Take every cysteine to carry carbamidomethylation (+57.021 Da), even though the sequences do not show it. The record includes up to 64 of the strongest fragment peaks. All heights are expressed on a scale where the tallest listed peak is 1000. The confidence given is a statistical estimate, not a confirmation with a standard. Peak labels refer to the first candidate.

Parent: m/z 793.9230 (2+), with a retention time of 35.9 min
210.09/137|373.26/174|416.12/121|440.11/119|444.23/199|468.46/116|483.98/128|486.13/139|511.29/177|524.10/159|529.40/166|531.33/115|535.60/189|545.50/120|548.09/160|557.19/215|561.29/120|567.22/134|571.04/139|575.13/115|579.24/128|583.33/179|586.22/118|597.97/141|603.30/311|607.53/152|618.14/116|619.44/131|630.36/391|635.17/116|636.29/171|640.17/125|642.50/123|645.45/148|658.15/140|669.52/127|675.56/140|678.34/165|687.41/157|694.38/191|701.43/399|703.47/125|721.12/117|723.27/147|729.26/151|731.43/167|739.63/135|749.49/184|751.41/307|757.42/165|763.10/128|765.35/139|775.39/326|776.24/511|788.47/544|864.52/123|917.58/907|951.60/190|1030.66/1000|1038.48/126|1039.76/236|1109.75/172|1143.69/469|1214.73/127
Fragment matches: {"373.26": "y3 or b4", "444.23": "b5", "529.40": "a6", "557.19": "b6", "630.36": "y6", "642.50": "a7", "701.43": "y7", "788.47": "y8", "917.58": "y9", "1030.66": "y10", "1143.69": "y11", "1214.73": "y12"}
Sequence: GVTDALLESAGAEVVR
How sure: high, 99%
Molecular formula: C67H115N19O25
Calculated monoisotopic mass: 1585.8312 Da
Precursor mass error: +0.2 ppm
Intensity explained: 36%
Backbone bonds with an ion: 7 of 15
Order not shown by the fragments: G1-D4, G11-R16

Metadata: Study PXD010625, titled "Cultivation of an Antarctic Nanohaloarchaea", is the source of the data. The sample: run type: fraction series; organism: Candidatus Nanohaloarchaeum antarcticus with Halorubrum lacusprofundi (enrichment co-culture); material: cells (whole cell protein extract); extract: SDS-PAGE gel slice, in-gel trypsin digest; fraction: gel slice above 315 kDa. The peptides result from digestion with trypsin. Which instrument? Orbitrap Fusion Lumos. MS2 resolution: low (0.5 m/z tolerance).